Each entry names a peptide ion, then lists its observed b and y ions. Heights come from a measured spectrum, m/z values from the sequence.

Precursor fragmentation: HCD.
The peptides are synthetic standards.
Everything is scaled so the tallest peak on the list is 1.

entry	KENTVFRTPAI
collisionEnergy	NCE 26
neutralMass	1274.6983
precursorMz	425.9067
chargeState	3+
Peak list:
132.10 0.66 y1
203.14 0.02 y2
258.14 0.03 b2
286.66 0.01 b5(2+)
300.19 0.02 y3
352.71 0.01 y6(2+)
360.19 0.02 b6(2+)
372.19 0.04 b3
438.24 0.01 b7(2+)
473.24 0.38 b4
488.76 0.17 b8(2+)
537.29 0.06 b9(2+)
557.34 0.06 y5
572.30 0.08 b5
572.81 1.00 b10(2+)
574.31 0.03 y10(2+)
704.41 0.66 y6
719.37 0.34 b6

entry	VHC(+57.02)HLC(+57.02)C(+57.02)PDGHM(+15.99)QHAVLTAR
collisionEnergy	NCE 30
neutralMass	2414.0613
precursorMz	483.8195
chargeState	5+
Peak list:
175.12 0.20 y1
237.13 0.24 b2
246.16 0.06 y2
267.62 0.06 b4(2+)
324.16 0.04 b5(2+)
347.20 0.48 y3
384.23 0.04 y7(2+)
393.87 0.08 y10(3+)
397.17 0.08 b3
404.17 0.06 b6(2+)
412.88 0.26 y11(3+)
460.29 1.00 y4
483.57 0.21 y13(3+)
521.78 0.13 y9(2+)
534.22 0.11 b4
536.92 0.03 y14(3+)
550.21 0.06 b13(3+)
559.36 0.48 y5
590.23 0.15 b9(2+)
595.90 0.23 b14(3+)
618.82 0.07 y11(2+)
619.58 0.07 b15(3+)
630.39 0.15 y6
676.33 0.07 y12(2+)
724.86 0.16 y13(2+)
767.45 0.04 y7
824.82 0.05 b13(2+)

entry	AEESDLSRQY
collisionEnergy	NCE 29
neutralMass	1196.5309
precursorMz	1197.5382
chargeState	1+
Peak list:
201.09 0.04 b2
310.14 0.04 y2
330.13 0.03 b3
417.16 0.01 b4
466.24 0.04 y3
532.19 0.10 b5
553.27 0.06 y4
645.27 0.08 b6
666.36 1.00 y5
732.30 0.04 b7
781.38 0.05 y6
868.42 0.31 y7
888.41 0.30 b8
997.46 0.34 y8
1016.46 0.14 b9
1126.50 0.01 y9

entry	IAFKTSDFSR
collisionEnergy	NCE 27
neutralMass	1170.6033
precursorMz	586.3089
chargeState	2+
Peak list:
175.12 0.05 y1
185.13 0.24 b2
262.15 0.01 y2
332.20 0.11 b3
409.22 0.24 y3
420.71 0.25 y7(2+)
460.29 0.06 b4
494.25 0.79 y8(2+)
524.25 0.04 y4
529.77 0.57 y9(2+)
561.34 0.08 b5
611.28 0.26 y5
648.37 0.01 b6
712.33 1.00 y6
763.40 0.11 b7
840.42 0.32 y7
987.49 0.24 y8
997.50 0.01 b9
1058.53 0.06 y9

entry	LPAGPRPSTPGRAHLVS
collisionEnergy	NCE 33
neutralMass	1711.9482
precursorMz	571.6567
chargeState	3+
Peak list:
106.05 0.03 y1
205.12 0.12 y2
211.14 0.10 b2
228.13 0.01 y4(2+)
282.18 0.02 b3
339.20 0.01 b4
370.21 0.02 y7(2+)
418.74 0.04 y8(2+)
439.25 0.02 b9(2+)
594.34 0.02 b12(2+)
629.85 0.02 b13(2+)
639.36 0.01 y12(2+)
687.88 0.06 y13(2+)
698.38 1.00 b14(2+)
716.39 0.28 y14(2+)
739.42 0.03 y7
751.91 0.86 y15(2+)
754.93 0.26 b15(2+)
776.44 0.01 b8
800.44 0.66 y16(2+)
804.46 0.02 b16(2+)
836.47 0.08 y8
877.49 0.02 b9
1121.61 0.04 y11

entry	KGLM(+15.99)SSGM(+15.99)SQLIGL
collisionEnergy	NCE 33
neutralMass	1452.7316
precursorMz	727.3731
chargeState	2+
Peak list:
132.10 0.12 y1
186.12 0.03 b2
189.12 0.37 y2
299.21 0.07 b3
302.21 0.32 y3
339.17 0.04 b7(2+)
412.69 0.92 b8(2+)
415.29 0.04 y4
446.24 0.18 b4
456.20 0.61 b9(2+)
520.23 0.59 b10(2+)
533.28 0.11 b5
576.77 0.79 b11(2+)
620.31 0.11 b6
677.33 0.42 b7
824.36 0.74 b8
911.40 0.25 b9
1039.45 1.00 b10
1152.54 0.64 b11
1265.62 0.03 b12

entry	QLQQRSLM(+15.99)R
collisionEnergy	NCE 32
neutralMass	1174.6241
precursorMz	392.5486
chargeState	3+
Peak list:
175.12 0.90 y1
242.15 0.20 b2
322.15 0.29 y2
339.69 0.44 y5(2+)
370.21 0.05 b3
403.72 0.90 y6(2+)
435.24 0.14 y3
467.75 1.00 y7(2+)
522.27 0.25 y4
524.29 0.31 y8(2+)

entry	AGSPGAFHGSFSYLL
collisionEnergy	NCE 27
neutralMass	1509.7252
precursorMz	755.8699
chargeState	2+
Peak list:
129.07 0.05 b2
132.10 0.24 y1
216.10 0.10 b3
245.19 1.00 y2
441.21 0.05 b6
552.25 0.12 b12(2+)
633.78 0.29 b13(2+)
642.35 0.08 y5
648.32 0.31 y12(2+)
690.32 0.24 b14(2+)
869.39 0.08 b10
1016.46 0.17 b11
1103.49 0.24 b12
1266.55 0.80 b13
1295.64 0.08 y12
1379.64 0.13 b14

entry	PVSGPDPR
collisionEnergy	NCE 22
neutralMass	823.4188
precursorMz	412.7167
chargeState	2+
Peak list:
175.12 0.04 y1
197.13 0.16 b2
272.17 1.00 y2
284.16 0.05 b3
341.18 0.03 b4
484.25 0.01 y4
541.27 0.03 y5
553.26 0.55 b6
628.30 0.33 y6
727.37 0.05 y7